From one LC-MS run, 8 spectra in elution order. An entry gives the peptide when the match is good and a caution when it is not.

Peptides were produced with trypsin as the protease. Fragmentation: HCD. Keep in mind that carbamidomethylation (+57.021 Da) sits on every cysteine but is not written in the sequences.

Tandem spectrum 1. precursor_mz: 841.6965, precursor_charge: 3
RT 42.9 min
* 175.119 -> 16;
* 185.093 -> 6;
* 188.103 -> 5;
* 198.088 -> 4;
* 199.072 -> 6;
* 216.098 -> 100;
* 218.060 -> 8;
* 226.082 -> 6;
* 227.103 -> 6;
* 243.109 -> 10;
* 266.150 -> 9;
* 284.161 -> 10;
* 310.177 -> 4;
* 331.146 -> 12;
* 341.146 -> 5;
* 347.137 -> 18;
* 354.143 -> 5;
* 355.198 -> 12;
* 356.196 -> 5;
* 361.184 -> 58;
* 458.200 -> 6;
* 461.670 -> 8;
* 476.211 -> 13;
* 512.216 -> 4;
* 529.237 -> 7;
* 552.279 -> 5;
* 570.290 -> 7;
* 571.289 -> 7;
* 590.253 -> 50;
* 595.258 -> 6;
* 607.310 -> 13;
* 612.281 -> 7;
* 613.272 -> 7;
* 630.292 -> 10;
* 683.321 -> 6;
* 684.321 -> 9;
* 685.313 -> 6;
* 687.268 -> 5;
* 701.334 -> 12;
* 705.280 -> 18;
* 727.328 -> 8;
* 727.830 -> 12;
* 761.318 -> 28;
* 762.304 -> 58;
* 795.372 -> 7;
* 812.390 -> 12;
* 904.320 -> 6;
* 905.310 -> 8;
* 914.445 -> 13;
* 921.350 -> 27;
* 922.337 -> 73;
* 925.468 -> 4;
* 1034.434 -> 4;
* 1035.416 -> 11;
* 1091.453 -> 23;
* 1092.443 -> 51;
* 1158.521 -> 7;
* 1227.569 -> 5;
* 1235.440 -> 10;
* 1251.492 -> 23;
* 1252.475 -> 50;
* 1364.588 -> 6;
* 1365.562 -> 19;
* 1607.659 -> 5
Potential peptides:
- TNMPSVASQNQLCGLCGN[Deamidated]NDGER: 0.95
Mods: deamidation on N18
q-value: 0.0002
Residues whose order the peaks leave open: T1-N2, P4-V6, S8-Q9, N10-Q11, G21-E22
What each peak is: b2 at 216.098; y8 at 922.337; y7 at 762.304; y3 at 361.184; y10 at 1092.443; y11 at 1252.475; y5 at 590.253; y12 at 1365.562; b3 at 347.137; y6 at 705.280; y1 at 175.119; y4 at 476.211; int(LCG) at 331.146; b7 at 701.334; int(PSVA) at 355.198; y9 at 1035.416; int(QN) at 243.109; b6 at 630.292; int(PSV) at 284.161; y11-NH3 at 1235.440; int(PSV-H2O) at 266.150; int(CG) at 218.060; y8++ at 461.670; y8-NH3 at 905.310; b6-H2O at 612.281; b6-NH3 at 613.272; b11 at 1158.521; int(PSVASQ) at 570.290; int(PS) at 185.093; b7-H2O at 683.321; y8-H2O at 904.320; y4-H2O at 458.200; b2-NH3 at 199.072; a2 at 188.103; int(NQL) at 356.196; y6-H2O at 687.268; y14 at 1607.659; b2-H2O at 198.088

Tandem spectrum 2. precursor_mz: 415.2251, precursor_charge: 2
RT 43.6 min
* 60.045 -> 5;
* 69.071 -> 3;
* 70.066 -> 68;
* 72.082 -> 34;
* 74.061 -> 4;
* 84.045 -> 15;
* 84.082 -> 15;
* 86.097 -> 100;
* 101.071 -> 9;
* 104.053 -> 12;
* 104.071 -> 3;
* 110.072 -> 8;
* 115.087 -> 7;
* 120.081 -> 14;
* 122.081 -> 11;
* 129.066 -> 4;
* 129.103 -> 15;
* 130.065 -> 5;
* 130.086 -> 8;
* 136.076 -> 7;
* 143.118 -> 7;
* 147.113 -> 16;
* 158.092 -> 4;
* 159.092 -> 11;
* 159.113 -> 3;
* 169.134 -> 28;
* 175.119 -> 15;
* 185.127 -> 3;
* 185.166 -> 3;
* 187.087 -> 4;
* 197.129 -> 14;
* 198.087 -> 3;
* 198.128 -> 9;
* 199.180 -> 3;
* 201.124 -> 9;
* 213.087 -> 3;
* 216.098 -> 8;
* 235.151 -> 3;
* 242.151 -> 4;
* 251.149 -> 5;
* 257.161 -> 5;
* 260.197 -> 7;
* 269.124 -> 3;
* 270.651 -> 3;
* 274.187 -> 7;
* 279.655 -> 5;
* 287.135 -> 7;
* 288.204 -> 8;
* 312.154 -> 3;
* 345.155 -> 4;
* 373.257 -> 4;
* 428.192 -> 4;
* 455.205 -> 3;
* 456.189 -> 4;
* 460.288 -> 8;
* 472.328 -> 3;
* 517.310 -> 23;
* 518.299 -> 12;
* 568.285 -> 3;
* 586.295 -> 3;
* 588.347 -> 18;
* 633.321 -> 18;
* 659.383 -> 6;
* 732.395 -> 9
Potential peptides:
- PVDTEIR: 0.95
Mods: none
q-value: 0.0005
Termini: one end was not made by the enzyme
Residues whose order the peaks leave open: T4-E5
What each peak is: Imm-L/I at 86.097; Imm-P at 70.066; Imm-V at 72.082; a2 at 169.134; y5 at 633.321; y1 at 175.119; Imm-E-H2O at 84.045; b2 at 197.129; y4 at 518.299; y6 at 732.395; y2 at 288.204; y1-NH3 at 158.092; Imm-T at 74.061; b3 at 312.154

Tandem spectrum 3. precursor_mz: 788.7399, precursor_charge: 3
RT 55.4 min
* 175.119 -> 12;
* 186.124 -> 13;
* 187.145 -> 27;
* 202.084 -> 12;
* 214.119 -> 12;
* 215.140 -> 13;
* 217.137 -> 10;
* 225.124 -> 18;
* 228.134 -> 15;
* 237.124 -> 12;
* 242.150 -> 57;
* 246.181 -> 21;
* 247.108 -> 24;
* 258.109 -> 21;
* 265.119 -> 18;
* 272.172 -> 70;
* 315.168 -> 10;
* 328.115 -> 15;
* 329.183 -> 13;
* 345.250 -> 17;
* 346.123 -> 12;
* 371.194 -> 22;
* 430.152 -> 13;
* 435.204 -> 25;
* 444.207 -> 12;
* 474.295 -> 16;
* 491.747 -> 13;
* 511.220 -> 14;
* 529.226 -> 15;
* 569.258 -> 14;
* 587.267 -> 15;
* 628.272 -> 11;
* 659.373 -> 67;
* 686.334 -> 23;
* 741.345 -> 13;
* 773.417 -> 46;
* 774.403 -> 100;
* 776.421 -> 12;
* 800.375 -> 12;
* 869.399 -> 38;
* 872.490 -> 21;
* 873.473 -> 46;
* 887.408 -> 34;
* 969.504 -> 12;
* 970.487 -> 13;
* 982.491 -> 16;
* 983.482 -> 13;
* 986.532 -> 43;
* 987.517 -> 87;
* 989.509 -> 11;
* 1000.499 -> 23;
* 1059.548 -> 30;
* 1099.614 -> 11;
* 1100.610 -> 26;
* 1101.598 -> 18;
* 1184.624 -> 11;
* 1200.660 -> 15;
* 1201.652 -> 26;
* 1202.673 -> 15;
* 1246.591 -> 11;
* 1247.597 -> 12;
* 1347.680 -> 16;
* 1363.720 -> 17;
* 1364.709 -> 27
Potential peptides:
- LQESEVNSIYTLNVN[Deamidated]GQEVVK: 0.95
Mods: deamidation on N15
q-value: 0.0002
Residues whose order the peaks leave open: L1-Q2, S4-E5, G16-Q17, V20-K21
What each peak is: y7 at 774.403; y9 at 987.517; y6 at 659.373; b2 at 242.150; y8 at 873.473; b8-H2O at 869.399; b8 at 887.408; y12 at 1364.709; int(TL-CO) at 187.145; y11 at 1201.652; y10 at 1100.610; int(YT-H2O) at 247.108; b9 at 1000.499; b6 at 686.334; b3 at 371.194; int(QE) at 258.109; y2 at 246.181; b2-NH3 at 225.124; int(YT) at 265.119; y3 at 345.250; b9-H2O at 982.491; y4 at 474.295; y12-NH3 at 1347.680; b5 at 587.267; int(LN) at 228.134; int(ESE-H2O) at 328.115; b5-H2O at 569.258; y9-NH3 at 970.487; int(VN-CO) at 186.124; b9-NH3 at 983.482; int(TLN) at 329.183; int(TL) at 215.140; int(NS) at 202.084; int(YT-CO) at 237.124; b11-NH3 at 1247.597; b7 at 800.375; y9-H2O at 969.504; int(ESE) at 346.123; int(VN) at 214.119; y11-NH3 at 1184.624; b11-H2O at 1246.591; int(NSI) at 315.168

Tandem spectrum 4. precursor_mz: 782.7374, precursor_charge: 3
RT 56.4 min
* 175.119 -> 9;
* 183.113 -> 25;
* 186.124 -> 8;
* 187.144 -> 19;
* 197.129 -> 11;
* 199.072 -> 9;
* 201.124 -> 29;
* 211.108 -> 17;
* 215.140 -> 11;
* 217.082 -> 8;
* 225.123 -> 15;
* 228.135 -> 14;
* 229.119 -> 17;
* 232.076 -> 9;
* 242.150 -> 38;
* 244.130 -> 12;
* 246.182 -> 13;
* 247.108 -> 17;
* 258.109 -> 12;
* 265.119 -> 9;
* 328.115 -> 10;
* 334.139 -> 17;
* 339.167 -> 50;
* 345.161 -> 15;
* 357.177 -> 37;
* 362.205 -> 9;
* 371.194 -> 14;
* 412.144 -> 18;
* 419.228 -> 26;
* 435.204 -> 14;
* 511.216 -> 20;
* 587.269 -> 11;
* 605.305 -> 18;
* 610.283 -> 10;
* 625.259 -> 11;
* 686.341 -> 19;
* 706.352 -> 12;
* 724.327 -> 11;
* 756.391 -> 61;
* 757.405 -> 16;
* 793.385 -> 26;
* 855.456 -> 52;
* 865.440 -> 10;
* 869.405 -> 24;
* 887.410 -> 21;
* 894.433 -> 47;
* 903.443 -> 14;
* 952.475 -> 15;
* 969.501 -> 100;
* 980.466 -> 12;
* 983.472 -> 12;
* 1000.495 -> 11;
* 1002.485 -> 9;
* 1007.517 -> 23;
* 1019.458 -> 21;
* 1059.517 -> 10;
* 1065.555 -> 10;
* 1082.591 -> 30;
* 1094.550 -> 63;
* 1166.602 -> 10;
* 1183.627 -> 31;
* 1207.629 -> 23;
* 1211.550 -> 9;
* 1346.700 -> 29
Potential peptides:
- LQESEVNSIYTLNVN[Ammonia-loss]GQEVVK: 0.55
- LQESEVNSIYTLNVNGQ[Ammonia-loss]EVVK: 0.20
The doubt is over which residue is modified.
What each peak is for the first candidate: y9 at 969.501; y7 at 756.391; y8 at 855.456; int(QEV-H2O) at 339.167; b2 at 242.150; int(QEV) at 357.177; y11 at 1183.627; y10 at 1082.591; y12 at 1346.700; int(SI) at 201.124; y8-H2O++ at 419.228; int(SI-H2O) at 183.113; b8-H2O at 869.405; b8 at 887.410; int(TL-CO) at 187.144; b6 at 686.341; int(EV) at 229.119; int(YT-H2O) at 247.108; int(EV-H2O) at 211.108; y9-NH3 at 952.475; b2-NH3 at 225.123; int(LN) at 228.135; b3 at 371.194; y2 at 246.182; int(QE) at 258.109; b9-NH3 at 983.472; b5 at 587.269; int(TL) at 215.140; int(TL-H2O) at 197.129; b9 at 1000.495; y10-NH3 at 1065.555; y11-NH3 at 1166.602; int(ES-H2O) at 199.072; int(YT) at 265.119; int(ES) at 217.082

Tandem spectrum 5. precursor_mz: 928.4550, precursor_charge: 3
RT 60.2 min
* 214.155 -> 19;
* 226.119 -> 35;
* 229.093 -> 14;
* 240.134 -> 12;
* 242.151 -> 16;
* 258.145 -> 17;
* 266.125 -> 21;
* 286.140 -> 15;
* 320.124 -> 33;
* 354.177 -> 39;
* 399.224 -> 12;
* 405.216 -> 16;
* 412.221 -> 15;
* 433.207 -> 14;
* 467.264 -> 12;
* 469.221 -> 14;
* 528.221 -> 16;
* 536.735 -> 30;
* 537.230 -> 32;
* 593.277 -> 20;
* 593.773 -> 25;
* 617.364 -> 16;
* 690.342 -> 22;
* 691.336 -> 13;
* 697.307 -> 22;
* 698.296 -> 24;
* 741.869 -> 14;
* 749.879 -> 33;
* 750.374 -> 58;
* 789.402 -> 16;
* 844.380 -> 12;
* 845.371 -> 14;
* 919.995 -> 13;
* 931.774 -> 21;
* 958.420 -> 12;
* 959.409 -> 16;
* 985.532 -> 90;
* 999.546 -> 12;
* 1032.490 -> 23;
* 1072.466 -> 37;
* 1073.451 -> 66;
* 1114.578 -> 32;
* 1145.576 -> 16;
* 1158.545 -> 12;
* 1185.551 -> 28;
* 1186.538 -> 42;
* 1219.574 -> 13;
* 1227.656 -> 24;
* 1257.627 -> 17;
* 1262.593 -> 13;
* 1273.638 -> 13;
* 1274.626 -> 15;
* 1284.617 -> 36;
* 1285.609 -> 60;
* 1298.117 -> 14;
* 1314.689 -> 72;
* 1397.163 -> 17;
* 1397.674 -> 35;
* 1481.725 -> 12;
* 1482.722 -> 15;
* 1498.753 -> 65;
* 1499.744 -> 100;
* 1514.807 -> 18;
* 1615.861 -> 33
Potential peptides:
- HSMLNNFNNIVPQQ[Deamidated]LNEVENTAQK: 0.45
- HSMLNNFNNIVPQ[Deamidated]QLNEVENTAQK: 0.30
- HSMLNNFNN[Deamidated]IVPQQLNEVENTAQK: 0.10
- HSMLNNFNNIVPQQLNEVENTAQK as its M+1 isotope: 0.05
What each peak is for the first candidate: y13 at 1499.744; y13++ at 750.374; b9 at 1072.466; b11 at 1284.617; b9++ at 536.735; b10 at 1185.551; b10++ iso1 at 593.773; y9 at 1032.490; y6 at 690.342; b6 at 697.307; b10++ at 593.277; y2-NH3 at 258.145; y10 at 1145.576; b9-NH3++ at 528.221; y7 at 789.402; y13-NH3 at 1482.722; y11 at 1274.626; y13-NH3++ at 741.869; b4 at 469.221; b12++ at 691.336; b21++ at 1219.574; b7 at 844.380; b8 at 958.420; y13-H2O at 1481.725

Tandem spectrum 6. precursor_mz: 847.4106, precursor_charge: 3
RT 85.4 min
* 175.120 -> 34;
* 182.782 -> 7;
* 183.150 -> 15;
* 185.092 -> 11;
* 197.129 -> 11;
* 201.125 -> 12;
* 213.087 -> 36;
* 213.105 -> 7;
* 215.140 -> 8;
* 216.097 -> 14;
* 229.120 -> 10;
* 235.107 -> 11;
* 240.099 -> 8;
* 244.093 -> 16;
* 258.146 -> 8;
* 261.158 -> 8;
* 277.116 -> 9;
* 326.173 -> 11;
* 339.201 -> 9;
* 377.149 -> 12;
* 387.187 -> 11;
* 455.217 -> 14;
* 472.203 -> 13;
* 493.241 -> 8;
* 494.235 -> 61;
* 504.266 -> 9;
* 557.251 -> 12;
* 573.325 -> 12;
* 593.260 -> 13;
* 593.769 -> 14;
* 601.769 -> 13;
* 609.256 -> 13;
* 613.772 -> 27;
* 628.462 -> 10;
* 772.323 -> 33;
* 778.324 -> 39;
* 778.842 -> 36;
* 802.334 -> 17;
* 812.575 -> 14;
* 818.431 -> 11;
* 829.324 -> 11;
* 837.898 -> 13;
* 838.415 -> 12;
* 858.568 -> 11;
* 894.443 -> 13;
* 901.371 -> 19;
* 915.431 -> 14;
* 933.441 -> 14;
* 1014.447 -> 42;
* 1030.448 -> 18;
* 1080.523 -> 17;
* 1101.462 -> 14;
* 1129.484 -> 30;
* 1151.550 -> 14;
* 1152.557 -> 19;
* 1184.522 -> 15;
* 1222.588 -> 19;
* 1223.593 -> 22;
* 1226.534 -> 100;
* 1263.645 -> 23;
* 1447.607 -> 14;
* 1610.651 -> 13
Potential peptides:
- TGNFHNMIDATLAAFDNLSVEEK as its M+3 isotope: 0.99
Mods: none
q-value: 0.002
Residues whose order the peaks leave open: T1-H5, N6-M7, N17-S19, V20-K23
What each peak is: y11 iso1 at 1223.593; y11 at 1222.588; y10 iso1 at 1152.557; b9 at 1030.448; y9 at 1080.523; b7 at 802.334; b11-H2O at 1184.522; y8 at 933.441; y10 at 1151.550; b10 at 1101.462; b8 at 915.431; b11++ at 601.769; b11-NH3++ at 593.260; b5 at 557.251; y3-H2O at 387.187; y7 at 818.431; y4 at 504.266; y2-H2O at 258.146

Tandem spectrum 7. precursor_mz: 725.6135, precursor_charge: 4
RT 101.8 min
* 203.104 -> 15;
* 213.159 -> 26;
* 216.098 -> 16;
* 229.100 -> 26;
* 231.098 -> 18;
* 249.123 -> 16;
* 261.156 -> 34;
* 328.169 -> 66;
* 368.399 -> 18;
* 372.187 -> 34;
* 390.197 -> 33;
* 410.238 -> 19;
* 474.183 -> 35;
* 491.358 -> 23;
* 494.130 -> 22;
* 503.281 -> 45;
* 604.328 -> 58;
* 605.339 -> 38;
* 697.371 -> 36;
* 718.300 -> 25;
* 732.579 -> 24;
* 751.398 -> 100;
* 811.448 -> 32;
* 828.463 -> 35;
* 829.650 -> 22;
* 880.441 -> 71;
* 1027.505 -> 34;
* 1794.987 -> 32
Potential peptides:
- VLSQWTLPMVLMTEQDFEFTLENK: 0.90
Mods: none
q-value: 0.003
Termini: one end was not made by the enzyme
Residues whose order the peaks leave open: V1-L2, S3-L7, P8-D16, N23-K24
What each peak is: y6 at 751.398; y7 at 880.441; int(PMV) at 328.169; y5 at 604.328; y4 at 503.281; b6-H2O at 697.371; int(TEQD) at 474.183; b7 at 828.463; y2 at 261.156; y3-H2O at 372.187; y8 at 1027.505; y3 at 390.197; b2 at 213.159; int(PM) at 229.100; b4-H2O at 410.238; int(TE) at 231.098; int(FT) at 249.123; int(SQ) at 216.098; int(TE-CO) at 203.104

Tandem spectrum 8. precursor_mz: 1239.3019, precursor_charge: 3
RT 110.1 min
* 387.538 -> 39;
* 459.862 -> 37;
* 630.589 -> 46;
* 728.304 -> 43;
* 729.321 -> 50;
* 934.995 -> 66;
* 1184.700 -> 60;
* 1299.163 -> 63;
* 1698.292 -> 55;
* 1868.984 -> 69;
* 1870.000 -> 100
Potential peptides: unassigned